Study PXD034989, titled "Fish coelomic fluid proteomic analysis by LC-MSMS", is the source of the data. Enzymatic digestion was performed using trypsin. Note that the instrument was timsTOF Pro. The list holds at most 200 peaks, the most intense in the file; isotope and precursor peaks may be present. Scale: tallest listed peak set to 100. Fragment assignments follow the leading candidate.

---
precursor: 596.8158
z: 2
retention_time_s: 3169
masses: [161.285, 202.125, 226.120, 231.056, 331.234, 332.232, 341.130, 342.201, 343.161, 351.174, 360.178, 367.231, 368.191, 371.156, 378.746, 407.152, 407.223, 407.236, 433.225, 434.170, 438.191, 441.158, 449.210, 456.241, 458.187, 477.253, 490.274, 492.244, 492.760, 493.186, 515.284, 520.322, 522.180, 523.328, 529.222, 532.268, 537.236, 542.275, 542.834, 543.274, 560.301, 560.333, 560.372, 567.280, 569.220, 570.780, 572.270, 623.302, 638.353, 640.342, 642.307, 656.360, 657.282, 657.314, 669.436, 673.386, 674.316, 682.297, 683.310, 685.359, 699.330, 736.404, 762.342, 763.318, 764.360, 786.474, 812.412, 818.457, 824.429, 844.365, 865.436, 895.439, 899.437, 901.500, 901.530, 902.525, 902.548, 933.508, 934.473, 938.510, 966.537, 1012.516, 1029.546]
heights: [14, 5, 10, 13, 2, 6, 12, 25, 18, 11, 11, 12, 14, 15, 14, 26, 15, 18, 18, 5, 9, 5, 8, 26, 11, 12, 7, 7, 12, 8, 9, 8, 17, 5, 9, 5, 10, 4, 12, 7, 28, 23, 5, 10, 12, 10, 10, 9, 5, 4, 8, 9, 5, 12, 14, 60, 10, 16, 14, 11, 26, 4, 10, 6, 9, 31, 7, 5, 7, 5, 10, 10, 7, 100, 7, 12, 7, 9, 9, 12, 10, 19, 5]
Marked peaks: y8+ = 901.500 | y6+ = 673.386 | y7+ = 786.474 | y5+ = 560.301 | internal DLIN = 456.241 | b3+ = 407.152 | internal DLI = 342.201 | y9-NH3+ = 1012.516 | internal IND = 343.161 | y6-NH3+ = 656.360 | y9++ = 515.284 | y5-NH3+ = 543.274 | b7-H2O+ = 844.365 | y9+ = 1029.546 | y3+ = 331.234
First choice: YQDLINDIAK
P(correct): 0.99
Modifications: none; Formula: C53H85N13O18; Precursor mass error: +2.9 ppm; Intensity explained: 35%; Bonds covered: 6 of 9; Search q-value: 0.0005